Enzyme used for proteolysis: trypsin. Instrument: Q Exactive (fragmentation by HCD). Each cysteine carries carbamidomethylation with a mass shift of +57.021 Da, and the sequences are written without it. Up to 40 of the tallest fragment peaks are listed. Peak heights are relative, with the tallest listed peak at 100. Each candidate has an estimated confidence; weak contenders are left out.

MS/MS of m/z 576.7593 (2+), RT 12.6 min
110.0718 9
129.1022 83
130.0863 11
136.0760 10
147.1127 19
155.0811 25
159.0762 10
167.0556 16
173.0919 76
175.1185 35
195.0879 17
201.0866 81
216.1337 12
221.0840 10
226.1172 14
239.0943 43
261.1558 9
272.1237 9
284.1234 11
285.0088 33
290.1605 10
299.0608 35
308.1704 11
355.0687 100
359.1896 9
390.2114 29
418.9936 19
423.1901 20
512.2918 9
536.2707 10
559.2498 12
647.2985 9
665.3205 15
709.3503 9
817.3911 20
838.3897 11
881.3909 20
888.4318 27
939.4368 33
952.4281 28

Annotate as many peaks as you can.
* 147.1127 = y1+ +K
* 423.1901 = y3+ +M[Oxidation]E
* 536.2707 = y4+ +L
* 665.3205 = y5+ +E
* 881.3909 = y7+ +SE
* 952.4281 = y8+ +A
* 201.0866 = b2+ +AE
* 272.1237 = b3+ +A
* 129.1022 = y1-H2O+
* 130.0863 = y1-NH3+
* 359.1896 = y3-CH4SO+
* 817.3911 = y7-CH4SO+
* 888.4318 = y8-CH4SO+
* 173.0919 = a2+

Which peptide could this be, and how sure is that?
1. AEASEELM[Oxidation]EK (very high, 99%)

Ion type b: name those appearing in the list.
b2 and b3.

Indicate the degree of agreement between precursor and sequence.
With a calculated m/z of 576.7581, the error comes to +2.1 ppm.